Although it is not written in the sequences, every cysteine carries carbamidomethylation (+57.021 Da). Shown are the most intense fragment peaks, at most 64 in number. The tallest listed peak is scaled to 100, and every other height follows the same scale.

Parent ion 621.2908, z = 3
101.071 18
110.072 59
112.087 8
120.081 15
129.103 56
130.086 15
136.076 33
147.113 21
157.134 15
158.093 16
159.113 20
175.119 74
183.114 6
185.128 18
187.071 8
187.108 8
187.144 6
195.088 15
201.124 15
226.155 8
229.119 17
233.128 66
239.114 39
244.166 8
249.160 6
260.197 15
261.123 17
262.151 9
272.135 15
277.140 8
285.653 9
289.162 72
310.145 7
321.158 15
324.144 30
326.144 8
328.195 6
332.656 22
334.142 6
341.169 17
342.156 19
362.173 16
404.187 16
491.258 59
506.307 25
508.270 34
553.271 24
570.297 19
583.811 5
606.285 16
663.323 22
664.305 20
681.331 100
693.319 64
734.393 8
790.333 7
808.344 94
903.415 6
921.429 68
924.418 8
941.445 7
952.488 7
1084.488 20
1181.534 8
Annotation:
101.071 → imm(Q)
110.072 → imm(H)
112.087 → imm(R-NH3)
136.076 → imm(Y)
158.093 → y1-NH3
175.119 → y1
183.114 → internal SL-H2O
201.124 → internal SL
229.119 → internal LD
233.128 → internal PY-CO
239.114 → b2
261.123 → internal PY
262.151 → y2
277.140 → b5^2
326.144 → b3
332.656 → b6-NH3^2
341.169 → b6^2
491.258 → y4
553.271 → b5
606.285 → y5
663.323 → b6-H2O
664.305 → b6-NH3
681.331 → b6
693.319 → y6
790.333 → y7-H2O
808.344 → y7
903.415 → y8-H2O
921.429 → y8
924.418 → b8-NH3
941.445 → b8
1084.488 → y9
1181.534 → y10
Candidates, best first:
1) THSLNQPYLDSDTQSR, probability 99%
Explained intensity: 64%
Backbone bonds with an ion: 12 of 15
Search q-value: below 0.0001
Protein: Lectin family integral membrane protein (NCU06242, Q7SBR5)
Position in protein: 36-51
Protein's organism: Neurospora crassa
Observed mass: 1860.851 Da

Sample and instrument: The biological source of the sample is Neurospora crassa. Experimental condition: strain: FGSC 2489; genotype: wild type; medium: Vogel's salts, pre-grown on 2% sucrose; treatment: D-galacturonic acid + L-rhamnose; dose: 1 mM each; time: 2 minute. The proteins underwent trypsin digestion. Measurements were performed with Q Exactive as the instrument.